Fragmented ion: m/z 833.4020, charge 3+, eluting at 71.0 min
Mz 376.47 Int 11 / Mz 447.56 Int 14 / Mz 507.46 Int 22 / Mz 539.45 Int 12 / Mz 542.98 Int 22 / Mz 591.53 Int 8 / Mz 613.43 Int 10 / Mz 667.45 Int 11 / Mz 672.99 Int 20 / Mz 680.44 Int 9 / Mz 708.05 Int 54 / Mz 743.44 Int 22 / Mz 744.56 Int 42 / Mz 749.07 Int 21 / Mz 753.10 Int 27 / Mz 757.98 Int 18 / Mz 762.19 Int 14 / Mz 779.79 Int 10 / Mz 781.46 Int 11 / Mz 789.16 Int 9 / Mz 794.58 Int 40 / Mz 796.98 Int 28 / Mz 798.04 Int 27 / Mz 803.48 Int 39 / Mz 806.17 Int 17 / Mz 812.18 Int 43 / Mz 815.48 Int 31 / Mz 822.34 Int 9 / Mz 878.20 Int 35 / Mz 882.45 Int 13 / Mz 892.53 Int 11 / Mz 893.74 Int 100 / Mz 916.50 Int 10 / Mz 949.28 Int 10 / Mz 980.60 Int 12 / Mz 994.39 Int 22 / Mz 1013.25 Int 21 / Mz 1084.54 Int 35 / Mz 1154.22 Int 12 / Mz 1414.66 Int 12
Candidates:
#1 (+229.16)-M(+15.99)VHMPGDAPYC(+57.02)TPEQYK(+229.16) (fair, 80%)
#2 (+229.16)-MVHM(+15.99)PGDAPYC(+57.02)TPEQYK(+229.16) (speculative, 15%)
Protein's organism: Homo sapiens
Neutral mass: 2497.184 Da
Peak labels for the first candidate:
- 893.74: y5
- 708.05: y9 2+
- 744.56: b4
- 794.58: b12-H2O 2+
- 803.48: b12 2+
- 878.20: y13 2+
- 1084.54: b8
- 753.10: b11 2+
- 507.46: b7 2+
- 542.98: b8 2+
- 994.39: y6
- 743.44: y10 2+
- 672.99: b10 2+
- 447.56: y5 2+
- 539.45: y2
- 980.60: b15 2+
- 1414.66: y9
- 667.45: y3
- 376.47: y1
- 613.43: b3
- 916.50: b14 2+
- 591.53: b9 2+

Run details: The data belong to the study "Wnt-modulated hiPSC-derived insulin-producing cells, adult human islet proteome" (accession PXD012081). Sample: Homo sapiens. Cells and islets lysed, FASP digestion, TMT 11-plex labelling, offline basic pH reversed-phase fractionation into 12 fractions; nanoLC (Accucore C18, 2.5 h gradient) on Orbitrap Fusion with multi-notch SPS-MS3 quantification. Experimental condition: run type: fraction series; material: hiPSC-derived pancreatic endocrine cells and adult pancreatic islets (mixed in TMT pool); extract: basic pH reversed-phase peptide fraction. The peptides come from proteins digested with trypsin. Recorded with CID fragmentation (instrument: Orbitrap Fusion). Fragment masses are of low resolution, good to about 0.5 m/z.